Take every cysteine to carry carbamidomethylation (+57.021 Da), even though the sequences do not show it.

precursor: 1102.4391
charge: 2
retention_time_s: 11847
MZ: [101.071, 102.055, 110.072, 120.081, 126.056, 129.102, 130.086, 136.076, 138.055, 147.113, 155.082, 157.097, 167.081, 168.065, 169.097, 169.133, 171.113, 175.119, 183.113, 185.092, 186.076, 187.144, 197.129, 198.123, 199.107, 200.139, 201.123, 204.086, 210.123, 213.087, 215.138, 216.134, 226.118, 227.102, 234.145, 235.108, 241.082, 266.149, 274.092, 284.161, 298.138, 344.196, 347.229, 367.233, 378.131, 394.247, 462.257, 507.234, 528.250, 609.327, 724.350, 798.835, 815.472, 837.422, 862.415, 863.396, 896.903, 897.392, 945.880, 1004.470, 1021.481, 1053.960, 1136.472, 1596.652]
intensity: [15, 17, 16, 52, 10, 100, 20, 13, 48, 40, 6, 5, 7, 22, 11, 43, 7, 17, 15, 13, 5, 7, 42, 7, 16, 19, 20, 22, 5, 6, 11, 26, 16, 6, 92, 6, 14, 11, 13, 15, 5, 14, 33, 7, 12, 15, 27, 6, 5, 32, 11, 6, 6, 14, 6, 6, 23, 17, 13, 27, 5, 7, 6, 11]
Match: KS(ph)PVFSDEDS(ph)DLDFDISK, 45% / KSPVFS(ph)DEDS(ph)DLDFDISK, 30% / KS(ph)PVFS(ph)DEDSDLDFDISK, 20%
Localization is not certain.
Protein match: U3 small nucleolar ribonucleoprotein protein MPP10 (MPHOSPH10, O00566) | Location: 162-179 | Observed mass: 2202.864 Da
Interpreted peaks (top candidate):
129.102: y1-H2O
234.145: y2
120.081: immonium F
147.113: y1
347.229: y3
609.327: y5
462.257: y4
216.134: y2-H2O
130.086: y1-NH3
102.055: immonium E
394.247: b4-H3PO4
344.196: internal PVF
945.880: y16-H2O^2
378.131: internal DFD
724.350: y6
198.123: b2-H3PO4
1021.481: y9-H3PO4

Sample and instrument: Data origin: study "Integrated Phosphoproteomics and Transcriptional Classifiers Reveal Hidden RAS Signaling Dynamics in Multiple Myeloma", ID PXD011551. The analysed material came from Homo sapiens. Recorded for this sample: health: multiple myeloma; strain: MM.1S; extract: phosphopeptide enrichment (Fe3+-IMAC). Peptides were produced with trypsin as the protease. Precursors were fragmented using HCD; instrument: Q Exactive Plus.